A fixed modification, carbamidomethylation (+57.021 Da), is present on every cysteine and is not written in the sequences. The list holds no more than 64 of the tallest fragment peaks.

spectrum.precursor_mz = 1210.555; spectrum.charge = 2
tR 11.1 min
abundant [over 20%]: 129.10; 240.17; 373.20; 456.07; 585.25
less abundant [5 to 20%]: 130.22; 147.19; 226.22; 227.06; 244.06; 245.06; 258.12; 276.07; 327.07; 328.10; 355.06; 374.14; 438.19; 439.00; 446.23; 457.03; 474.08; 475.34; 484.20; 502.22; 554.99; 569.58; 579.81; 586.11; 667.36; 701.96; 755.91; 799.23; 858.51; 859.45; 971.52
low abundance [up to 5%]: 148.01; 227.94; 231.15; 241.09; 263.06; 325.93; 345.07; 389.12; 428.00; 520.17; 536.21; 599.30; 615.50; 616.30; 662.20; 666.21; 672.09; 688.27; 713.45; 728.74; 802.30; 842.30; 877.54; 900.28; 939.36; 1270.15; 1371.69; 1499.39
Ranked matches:
1) [+42.0106]-SQDTEVDM[+15.9949]KEVELNELEPEK | 99%
Modifications: acetylation on the N-terminus and oxidation on M8
Calculated mass: 2419.0948 Da
Explained intensity: 57%
Bond coverage: 9 of 19
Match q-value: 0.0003
Neutral mass: 2419.095 Da
Order taken from the database: S1-Q2, D3-T4, E5-D7, M8-E12, N14-E15, E17-P18
Ion assignments: y1 = 147.19, y2 = 276.07, y4 = 502.22, y5 = 615.50, y7 = 858.51, y8 = 971.52, y13(2+) = 802.30, b2 = 258.12, b4 = 474.08, y1-H2O = 129.10, y4-H2O = 484.20, b2-H2O = 240.17, b3-H2O = 355.06, b4-H2O = 456.07, b5-H2O = 585.25, b7-H2O = 799.23, a3 = 345.07, a4 = 446.23, y3 or b3 = 373.20

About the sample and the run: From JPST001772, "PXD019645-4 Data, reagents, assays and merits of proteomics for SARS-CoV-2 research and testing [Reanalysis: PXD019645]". Spectral libraries for DIA and PRM assays of viral proteins were also generated. The protease used was trypsin. Source instrument: Orbitrap Fusion Lumos. Fragments were measured at unit resolution, so match them within 0.5 m/z.